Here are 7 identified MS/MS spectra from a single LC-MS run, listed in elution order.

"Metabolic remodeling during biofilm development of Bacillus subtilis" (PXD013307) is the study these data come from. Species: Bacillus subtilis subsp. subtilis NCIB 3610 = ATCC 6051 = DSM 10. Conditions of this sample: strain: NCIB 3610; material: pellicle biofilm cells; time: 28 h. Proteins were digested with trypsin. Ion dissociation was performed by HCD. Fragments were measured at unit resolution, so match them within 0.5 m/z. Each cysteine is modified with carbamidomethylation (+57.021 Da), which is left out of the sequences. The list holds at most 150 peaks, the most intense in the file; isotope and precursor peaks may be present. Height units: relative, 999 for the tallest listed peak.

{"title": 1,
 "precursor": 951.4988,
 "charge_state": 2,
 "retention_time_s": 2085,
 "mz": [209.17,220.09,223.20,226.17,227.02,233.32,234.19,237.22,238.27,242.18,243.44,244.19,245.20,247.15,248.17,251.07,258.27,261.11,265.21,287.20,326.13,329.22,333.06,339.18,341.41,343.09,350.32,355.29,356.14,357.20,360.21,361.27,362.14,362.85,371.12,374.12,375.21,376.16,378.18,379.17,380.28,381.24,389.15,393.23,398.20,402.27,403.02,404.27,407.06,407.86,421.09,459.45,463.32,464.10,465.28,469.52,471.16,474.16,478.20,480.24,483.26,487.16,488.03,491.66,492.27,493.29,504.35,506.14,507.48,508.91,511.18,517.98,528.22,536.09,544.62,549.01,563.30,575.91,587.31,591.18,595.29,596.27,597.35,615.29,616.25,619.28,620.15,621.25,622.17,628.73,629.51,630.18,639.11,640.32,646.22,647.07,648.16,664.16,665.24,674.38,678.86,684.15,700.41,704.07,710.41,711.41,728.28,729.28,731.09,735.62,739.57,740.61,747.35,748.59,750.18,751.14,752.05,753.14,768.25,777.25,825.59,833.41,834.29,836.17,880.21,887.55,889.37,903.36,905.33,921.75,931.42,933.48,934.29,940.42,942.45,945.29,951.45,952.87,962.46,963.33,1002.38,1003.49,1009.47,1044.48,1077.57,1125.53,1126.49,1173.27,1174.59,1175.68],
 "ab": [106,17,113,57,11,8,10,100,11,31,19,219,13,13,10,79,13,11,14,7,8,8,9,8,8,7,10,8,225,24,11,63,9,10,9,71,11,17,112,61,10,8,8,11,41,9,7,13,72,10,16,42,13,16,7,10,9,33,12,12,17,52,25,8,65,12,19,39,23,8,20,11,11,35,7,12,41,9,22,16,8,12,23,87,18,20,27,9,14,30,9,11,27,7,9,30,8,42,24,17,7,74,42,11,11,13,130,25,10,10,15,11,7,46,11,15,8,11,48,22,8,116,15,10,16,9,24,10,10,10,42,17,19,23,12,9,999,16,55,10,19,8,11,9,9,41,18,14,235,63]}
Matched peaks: 244.19 (y2) | 407.06 (y3) | 536.09 (y4) | 664.16 (y5) | 777.25 (y6) | 905.33 (y7) | 962.46 (y8) | 1077.57 (y9) | 1174.59 (y10) | 833.41 (y14^2+) | 237.22 (b2) | 374.12 (b3) | 487.16 (b4) | 615.29 (b5) | 728.28 (b6) | 940.42 (b8) | 1125.53 (b10) | 684.15 (b12^2+) | 748.59 (b13^2+) | 226.17 (y2-H2O) | 356.14 (b3-H2O) | 597.35 (b5-H2O) | 710.41 (b6-H2O) | 711.41 (b6-NH3) | 209.17 (a2) | 587.31 (a5) | 700.41 (a6) | 357.20 (b3-H2O M+1) | 375.21 (b3 M+1) | 407.86 (y3 M+1) | 616.25 (b5 M+1) | 729.28 (b6 M+1) | 963.33 (y8 M+1) | 1126.49 (b10 M+1) | 1175.68 (y10 M+1)
Top hit: HVHIQLPDGQIQEYPK
ID confidence: confident, 99%
Formula: C86H132N24O25
Order taken from the database: H1-V2, P15-K16

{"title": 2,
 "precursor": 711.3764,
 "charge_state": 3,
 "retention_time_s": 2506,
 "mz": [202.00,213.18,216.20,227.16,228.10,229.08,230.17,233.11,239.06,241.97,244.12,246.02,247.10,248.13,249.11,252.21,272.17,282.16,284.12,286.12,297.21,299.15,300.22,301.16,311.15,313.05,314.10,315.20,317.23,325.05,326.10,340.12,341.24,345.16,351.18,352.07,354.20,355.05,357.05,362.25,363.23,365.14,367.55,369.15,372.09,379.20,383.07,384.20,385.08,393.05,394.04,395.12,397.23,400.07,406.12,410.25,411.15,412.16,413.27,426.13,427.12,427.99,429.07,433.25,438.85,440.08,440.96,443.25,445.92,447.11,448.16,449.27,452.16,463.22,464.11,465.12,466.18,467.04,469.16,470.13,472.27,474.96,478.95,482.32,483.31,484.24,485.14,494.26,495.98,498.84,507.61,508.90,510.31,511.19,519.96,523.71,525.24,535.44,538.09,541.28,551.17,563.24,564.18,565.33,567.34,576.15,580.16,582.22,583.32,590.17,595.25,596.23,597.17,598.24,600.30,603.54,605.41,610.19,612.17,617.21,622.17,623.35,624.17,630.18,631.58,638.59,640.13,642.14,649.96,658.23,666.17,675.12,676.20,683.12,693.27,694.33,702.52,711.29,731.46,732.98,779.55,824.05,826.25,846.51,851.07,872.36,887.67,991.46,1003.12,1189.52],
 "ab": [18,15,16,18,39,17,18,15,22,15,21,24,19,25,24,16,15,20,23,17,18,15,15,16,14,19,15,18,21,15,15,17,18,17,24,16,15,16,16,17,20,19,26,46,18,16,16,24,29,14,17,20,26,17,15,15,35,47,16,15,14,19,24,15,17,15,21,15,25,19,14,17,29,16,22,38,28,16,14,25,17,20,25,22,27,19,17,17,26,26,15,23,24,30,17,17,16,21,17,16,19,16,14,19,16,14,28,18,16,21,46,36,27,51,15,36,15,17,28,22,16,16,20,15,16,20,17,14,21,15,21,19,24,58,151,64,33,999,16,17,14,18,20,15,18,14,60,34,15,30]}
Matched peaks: 248.13 (y2) | 362.25 (y3) | 702.52 (y6) | 991.46 (y9) | 1189.52 (y11) | 595.25 (y11^2+) | 272.17 (b3) | 630.18 (b6) | 369.15 (b4-NH3)
Top hit: ALSNDELTVPTTSTVQLNTK
ID confidence: fairly confident, 90%
Formula: C90H154N24O35
Order taken from the database: A1-S3, N4-E6, L7-V9, P10-T11, T12-T14, V15-L17, T19-K20

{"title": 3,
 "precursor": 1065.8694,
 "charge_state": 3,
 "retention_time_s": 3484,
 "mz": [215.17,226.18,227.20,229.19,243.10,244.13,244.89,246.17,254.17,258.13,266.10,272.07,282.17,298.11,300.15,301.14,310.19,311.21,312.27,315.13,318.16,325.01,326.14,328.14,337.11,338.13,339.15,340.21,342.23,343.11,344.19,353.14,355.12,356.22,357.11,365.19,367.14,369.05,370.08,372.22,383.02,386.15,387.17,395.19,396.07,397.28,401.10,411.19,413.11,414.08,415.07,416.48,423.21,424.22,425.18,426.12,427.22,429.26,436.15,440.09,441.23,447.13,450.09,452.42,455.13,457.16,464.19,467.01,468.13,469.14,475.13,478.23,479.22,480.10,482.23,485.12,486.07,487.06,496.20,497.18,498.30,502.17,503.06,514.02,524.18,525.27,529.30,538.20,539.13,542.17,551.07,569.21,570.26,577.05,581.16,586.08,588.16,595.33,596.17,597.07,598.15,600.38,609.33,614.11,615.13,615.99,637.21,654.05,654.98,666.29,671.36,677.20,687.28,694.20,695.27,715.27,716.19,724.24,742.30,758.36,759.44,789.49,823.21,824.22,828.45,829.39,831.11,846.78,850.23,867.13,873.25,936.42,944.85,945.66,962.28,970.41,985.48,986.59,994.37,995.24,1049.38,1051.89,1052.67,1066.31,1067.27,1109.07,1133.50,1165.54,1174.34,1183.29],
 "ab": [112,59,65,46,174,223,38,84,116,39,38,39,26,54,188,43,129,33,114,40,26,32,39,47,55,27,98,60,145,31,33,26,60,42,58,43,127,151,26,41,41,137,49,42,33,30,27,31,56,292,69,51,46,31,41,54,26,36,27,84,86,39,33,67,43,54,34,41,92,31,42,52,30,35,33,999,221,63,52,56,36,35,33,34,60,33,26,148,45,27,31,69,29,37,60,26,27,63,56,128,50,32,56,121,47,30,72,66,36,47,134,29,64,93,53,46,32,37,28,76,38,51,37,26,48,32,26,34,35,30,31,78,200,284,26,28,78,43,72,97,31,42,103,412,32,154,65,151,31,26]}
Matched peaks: 244.13 (y2) | 357.11 (y3) | 600.38 (y5) | 687.28 (y6) | 758.36 (y7) | 944.85 (y17^2+) | 1109.07 (y20^2+) | 1165.54 (y21^2+) | 300.15 (b3) | 414.08 (b4) | 614.11 (b6) | 671.36 (b7) | 339.15 (y3-H2O) | 597.07 (b6-NH3) | 386.15 (a4) | 243.10 (y4^2+ or b5^2+) | 468.13 (b5-NH3 or y4-NH3) | 485.12 (b5 or y4) | 415.07 (b4 M+1) | 598.15 (b6-NH3 M+1) | 615.13 (b6 M+1) | 759.44 (y7 M+1)
Top hit: [-17.0265]-QGMNAEGPVIIDVPVDYSDNINLASDKLPK
ID confidence: confident, 99%
Formula: C140H223N35O48S
Order taken from the database: Q1-M3, A5-E6, P8-V9, I11-V13, P14-L23, D26-K27, P29-K30

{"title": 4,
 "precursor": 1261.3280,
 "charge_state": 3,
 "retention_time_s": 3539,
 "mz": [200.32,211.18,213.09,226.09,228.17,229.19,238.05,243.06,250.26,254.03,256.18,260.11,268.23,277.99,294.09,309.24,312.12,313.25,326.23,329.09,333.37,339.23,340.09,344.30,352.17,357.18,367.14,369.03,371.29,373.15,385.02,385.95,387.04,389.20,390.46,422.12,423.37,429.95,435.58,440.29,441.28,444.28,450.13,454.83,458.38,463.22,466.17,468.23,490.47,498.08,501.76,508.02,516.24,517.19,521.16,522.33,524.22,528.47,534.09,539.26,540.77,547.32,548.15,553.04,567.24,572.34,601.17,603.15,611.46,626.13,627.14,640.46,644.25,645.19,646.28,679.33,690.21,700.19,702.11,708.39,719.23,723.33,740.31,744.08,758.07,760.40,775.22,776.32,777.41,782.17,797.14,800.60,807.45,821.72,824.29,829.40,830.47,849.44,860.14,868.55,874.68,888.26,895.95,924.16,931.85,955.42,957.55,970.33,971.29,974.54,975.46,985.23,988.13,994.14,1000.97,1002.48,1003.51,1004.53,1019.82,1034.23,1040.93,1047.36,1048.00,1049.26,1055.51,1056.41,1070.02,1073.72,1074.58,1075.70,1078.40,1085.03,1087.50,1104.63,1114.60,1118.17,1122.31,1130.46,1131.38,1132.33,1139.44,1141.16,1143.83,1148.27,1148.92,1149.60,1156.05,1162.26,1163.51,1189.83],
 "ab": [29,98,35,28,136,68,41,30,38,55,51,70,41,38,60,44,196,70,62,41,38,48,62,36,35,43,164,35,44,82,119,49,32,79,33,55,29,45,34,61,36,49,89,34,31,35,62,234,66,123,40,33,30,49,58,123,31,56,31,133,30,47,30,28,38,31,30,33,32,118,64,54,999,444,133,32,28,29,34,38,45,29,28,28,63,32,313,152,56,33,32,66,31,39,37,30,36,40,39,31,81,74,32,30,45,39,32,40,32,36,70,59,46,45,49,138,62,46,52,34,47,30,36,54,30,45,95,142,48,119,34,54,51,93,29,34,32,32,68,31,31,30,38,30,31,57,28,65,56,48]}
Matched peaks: 260.11 (y2) | 389.20 (y3) | 547.32 (y5) | 644.25 (y6) | 775.22 (y7) | 1002.48 (y9) | 228.17 (b2) | 539.26 (b5) | 367.14 (b7^2+) | 1070.02 (b19^2+) | 211.18 (b2-NH3) | 522.33 (b5-NH3) | 645.19 (y6 M+1) | 776.32 (y7 M+1) | 1003.51 (y9 M+1)
Top hit: VKPLTPPDRPVLSIEFANYGQAEWANLMPGTEIK
ID confidence: confident, 99%
Formula: C173H269N43O50S
Order taken from the database: V1-K2, P3-T5, D8-Y19, G20-A25, N26-L27, G30-T31, I33-K34

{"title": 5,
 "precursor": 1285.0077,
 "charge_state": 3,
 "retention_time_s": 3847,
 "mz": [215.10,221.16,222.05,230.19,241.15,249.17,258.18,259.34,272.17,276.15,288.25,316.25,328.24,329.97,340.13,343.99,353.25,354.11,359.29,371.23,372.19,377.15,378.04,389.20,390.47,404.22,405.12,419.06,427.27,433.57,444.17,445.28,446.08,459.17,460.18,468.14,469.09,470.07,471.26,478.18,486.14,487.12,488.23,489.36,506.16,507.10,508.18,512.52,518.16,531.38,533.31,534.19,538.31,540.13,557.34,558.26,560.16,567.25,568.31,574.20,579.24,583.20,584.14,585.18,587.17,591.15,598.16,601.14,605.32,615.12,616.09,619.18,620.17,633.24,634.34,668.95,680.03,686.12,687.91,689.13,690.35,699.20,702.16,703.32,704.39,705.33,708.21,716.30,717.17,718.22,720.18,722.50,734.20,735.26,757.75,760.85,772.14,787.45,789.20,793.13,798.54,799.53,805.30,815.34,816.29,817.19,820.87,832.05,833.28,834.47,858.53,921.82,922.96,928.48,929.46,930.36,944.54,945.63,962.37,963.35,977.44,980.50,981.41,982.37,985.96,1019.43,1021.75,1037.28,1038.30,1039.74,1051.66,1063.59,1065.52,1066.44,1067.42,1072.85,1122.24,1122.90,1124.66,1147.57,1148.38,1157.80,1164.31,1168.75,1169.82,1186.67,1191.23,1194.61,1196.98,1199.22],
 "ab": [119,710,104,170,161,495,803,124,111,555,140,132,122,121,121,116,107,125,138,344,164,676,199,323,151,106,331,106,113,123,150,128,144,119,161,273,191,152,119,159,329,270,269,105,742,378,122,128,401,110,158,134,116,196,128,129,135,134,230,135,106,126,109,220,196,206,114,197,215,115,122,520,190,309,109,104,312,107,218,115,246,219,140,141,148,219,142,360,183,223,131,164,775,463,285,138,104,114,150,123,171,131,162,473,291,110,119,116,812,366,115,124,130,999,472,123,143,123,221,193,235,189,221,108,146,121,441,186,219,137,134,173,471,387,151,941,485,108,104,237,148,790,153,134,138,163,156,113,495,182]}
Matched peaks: 288.25 (y2) | 389.20 (y3) | 518.16 (y4) | 718.22 (y6) | 928.48 (y8) | 1065.52 (y9) | 680.03 (y12^2+) | 985.96 (y18^2+) | 1021.75 (y19^2+) | 249.17 (b2) | 377.15 (b3) | 506.16 (b4) | 619.18 (b5) | 734.20 (b6) | 833.28 (b7) | 980.50 (b8) | 1037.28 (b9) | 716.30 (b6-H2O) | 815.34 (b7-H2O) | 221.16 (a2) | 378.04 (b3 M+1) | 620.17 (b5 M+1) | 717.17 (b6-H2O M+1) | 735.26 (b6 M+1) | 816.29 (b7-H2O M+1) | 834.47 (b7 M+1) | 929.46 (y8 M+1) | 1066.44 (y9 M+1)
Top hit: TFQELDVFGMSAITAVTAQNTLGVHGVHPLTVETLR
ID confidence: confident, 99%
Formula: C171H274N46O53S
Order taken from the database: T1-F2, M10-T17, Q19-V24, H25-V27, P29-L30, T31-V32, L35-R36

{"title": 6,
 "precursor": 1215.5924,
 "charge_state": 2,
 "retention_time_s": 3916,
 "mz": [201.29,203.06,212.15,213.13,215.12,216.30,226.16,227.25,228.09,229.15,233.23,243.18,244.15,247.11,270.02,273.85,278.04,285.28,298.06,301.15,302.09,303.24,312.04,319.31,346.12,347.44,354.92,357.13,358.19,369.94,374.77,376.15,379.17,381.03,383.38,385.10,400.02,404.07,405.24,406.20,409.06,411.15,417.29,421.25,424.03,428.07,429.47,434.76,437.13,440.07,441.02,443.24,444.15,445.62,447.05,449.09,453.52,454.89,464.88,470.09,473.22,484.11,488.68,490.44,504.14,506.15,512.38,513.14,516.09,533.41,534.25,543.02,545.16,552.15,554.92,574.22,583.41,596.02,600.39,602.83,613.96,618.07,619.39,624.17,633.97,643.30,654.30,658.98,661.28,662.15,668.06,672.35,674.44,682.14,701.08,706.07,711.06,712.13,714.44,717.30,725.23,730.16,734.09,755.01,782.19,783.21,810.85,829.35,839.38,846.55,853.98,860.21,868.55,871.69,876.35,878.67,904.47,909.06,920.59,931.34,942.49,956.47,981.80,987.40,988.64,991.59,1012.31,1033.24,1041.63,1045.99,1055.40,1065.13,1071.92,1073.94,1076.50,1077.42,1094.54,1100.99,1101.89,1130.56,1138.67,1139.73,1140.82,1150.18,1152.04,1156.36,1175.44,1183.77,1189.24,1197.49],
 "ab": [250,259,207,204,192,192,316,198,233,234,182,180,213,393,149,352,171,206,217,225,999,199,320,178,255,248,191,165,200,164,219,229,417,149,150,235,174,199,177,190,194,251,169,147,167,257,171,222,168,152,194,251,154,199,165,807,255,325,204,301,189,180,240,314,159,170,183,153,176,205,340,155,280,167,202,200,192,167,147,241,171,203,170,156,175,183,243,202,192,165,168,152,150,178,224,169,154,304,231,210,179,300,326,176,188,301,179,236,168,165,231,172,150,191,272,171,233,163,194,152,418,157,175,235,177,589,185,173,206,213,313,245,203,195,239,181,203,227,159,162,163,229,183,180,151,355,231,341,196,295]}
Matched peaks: 278.04 (y2) | 379.17 (y3) | 643.30 (y5) | 829.35 (y7) | 942.49 (y8) | 1055.40 (y9) | 1156.36 (y10) | 991.59 (y18^2+) | 203.06 (b2) | 302.09 (b3) | 449.09 (b4) | 876.35 (b8)
Top hit: MAVM[+15.9949]PNDTGDLLTLLDATYTMK
ID confidence: fairly confident, 90%
Formula: C104H172N24O36S3
Order taken from the database: M1-A2, P5-T8, G9-L12, D16-A17, T18-Y19, M21-K22

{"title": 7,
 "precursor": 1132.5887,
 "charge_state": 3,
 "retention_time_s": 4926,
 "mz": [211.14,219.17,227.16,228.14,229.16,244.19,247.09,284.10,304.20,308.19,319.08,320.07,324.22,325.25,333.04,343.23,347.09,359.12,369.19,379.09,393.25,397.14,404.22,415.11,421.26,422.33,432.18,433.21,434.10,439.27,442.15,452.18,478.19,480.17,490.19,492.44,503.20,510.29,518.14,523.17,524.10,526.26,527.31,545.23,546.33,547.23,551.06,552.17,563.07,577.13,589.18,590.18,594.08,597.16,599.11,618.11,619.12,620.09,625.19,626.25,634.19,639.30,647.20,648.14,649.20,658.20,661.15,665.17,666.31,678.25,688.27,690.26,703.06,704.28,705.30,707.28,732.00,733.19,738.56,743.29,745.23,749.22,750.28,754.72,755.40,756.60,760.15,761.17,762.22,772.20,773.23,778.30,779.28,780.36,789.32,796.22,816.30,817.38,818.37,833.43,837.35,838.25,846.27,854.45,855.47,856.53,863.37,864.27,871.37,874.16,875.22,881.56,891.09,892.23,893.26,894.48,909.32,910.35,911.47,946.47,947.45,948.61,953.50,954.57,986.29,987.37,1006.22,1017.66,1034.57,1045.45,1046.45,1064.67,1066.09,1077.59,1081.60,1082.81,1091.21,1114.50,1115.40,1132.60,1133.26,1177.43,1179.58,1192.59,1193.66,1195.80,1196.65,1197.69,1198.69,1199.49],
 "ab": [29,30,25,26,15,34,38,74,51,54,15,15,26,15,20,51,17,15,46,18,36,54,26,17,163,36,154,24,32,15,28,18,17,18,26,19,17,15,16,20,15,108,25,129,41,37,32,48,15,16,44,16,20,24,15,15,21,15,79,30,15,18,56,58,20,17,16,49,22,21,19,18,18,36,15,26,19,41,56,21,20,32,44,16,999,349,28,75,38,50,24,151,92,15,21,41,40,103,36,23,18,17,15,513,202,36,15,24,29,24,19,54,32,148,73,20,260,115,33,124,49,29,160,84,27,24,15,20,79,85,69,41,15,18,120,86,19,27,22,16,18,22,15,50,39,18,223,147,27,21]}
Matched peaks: 304.20 (y2) | 432.18 (y3) | 545.23 (y4) | 755.40 (y6) | 854.45 (y7) | 953.50 (y8) | 1081.60 (y9) | 1196.65 (y10) | 551.06 (b5) | 665.17 (b6) | 778.30 (b7) | 909.32 (b8) | 647.20 (b6-H2O) | 892.23 (b8-NH3 or y15^2+) | 433.21 (y3 M+1) | 546.33 (y4 M+1) | 666.31 (b6 M+1) | 779.28 (b7 M+1) | 855.47 (y7 M+1) | 910.35 (b8 M+1) | 954.57 (y8 M+1) | 1197.69 (y10 M+1)
Top hit: ACDGFNIMPPLLPEGIEVFVDQVVPILQER
ID confidence: confident, 99%
Formula: C154H243N37O45S2
Order taken from the database: A1-F5, P9-V20, P25-I26, E29-R30